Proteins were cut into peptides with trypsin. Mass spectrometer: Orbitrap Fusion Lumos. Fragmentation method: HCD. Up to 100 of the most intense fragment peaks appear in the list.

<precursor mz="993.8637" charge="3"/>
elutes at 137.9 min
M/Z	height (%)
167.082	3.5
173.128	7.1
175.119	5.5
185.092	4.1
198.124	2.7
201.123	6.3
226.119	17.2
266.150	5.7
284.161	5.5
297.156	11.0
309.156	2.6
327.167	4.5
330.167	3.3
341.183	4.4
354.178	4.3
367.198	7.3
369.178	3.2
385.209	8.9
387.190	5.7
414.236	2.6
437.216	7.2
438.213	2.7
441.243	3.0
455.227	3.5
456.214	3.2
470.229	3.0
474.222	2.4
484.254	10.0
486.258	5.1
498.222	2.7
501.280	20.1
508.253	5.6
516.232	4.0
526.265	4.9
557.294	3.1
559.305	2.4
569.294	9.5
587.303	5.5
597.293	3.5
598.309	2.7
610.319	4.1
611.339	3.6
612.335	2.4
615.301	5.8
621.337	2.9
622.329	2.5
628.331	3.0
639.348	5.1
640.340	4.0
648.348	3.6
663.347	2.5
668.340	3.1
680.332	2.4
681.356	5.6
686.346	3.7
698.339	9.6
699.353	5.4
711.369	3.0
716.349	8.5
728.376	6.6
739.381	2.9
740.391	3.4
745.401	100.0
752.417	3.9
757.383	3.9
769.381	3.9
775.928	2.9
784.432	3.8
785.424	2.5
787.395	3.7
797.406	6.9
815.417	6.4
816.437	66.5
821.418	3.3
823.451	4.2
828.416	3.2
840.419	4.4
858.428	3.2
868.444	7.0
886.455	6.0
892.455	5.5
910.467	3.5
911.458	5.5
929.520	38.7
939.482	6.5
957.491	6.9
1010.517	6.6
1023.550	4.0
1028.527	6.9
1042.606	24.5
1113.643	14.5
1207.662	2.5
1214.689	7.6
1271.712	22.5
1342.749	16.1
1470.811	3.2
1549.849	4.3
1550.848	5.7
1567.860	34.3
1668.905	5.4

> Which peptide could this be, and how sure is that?
TVESGLEVAAAPSVTPQAGTALLAPFPTQR [98%]

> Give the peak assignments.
[(167.082, "int. PS-H2O"), (173.128, "a2"), (175.119, "y1"), (185.092, "int. PS"), (198.124, "int. PQ-CO"), (201.123, "b2"), (226.119, "int. PQ"), (266.150, "int. PSV-H2O"), (284.161, "int. PSV"), (297.156, "int. PQA"), (309.156, "int. TPQ-H2O"), (327.167, "int. TPQ"), (330.167, "b3"), (354.178, "int. PQAG"), (385.209, "int. PSVT"), (387.190, "int. ESGL"), (455.227, "int. PQAGT"), (456.214, "b5-H2O"), (474.222, "b5"), (484.254, "y4-NH3"), (501.280, "y4"), (526.265, "int. PQAGTA"), (559.305, "a6"), (569.294, "b6-H2O"), (587.303, "b6"), (610.319, "int. PSVTPQ"), (648.348, "y5"), (698.339, "b7-H2O"), (716.349, "b7"), (728.376, "y6-NH3"), (745.401, "y6"), (775.928, "y15-NH3^2"), (784.432, "y15^2"), (797.406, "b8-H2O"), (815.417, "b8"), (816.437, "y7"), (868.444, "b9-H2O"), (886.455, "b9"), (929.520, "y8"), (939.482, "b10-H2O"), (957.491, "b10"), (1010.517, "b11-H2O"), (1028.527, "b11"), (1042.606, "y9"), (1113.643, "y10"), (1214.689, "y11"), (1271.712, "y12"), (1342.749, "y13"), (1470.811, "y14"), (1549.849, "y15-H2O"), (1550.848, "y15-NH3"), (1567.860, "y15"), (1668.905, "y16")]

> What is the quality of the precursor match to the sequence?
With a calculated m/z of 993.8644, the error comes to -0.7 ppm.

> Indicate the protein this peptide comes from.
Host cell factor 1 (HCFC1, P51610), residues 1386 to 1415.

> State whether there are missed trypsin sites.
No site was missed.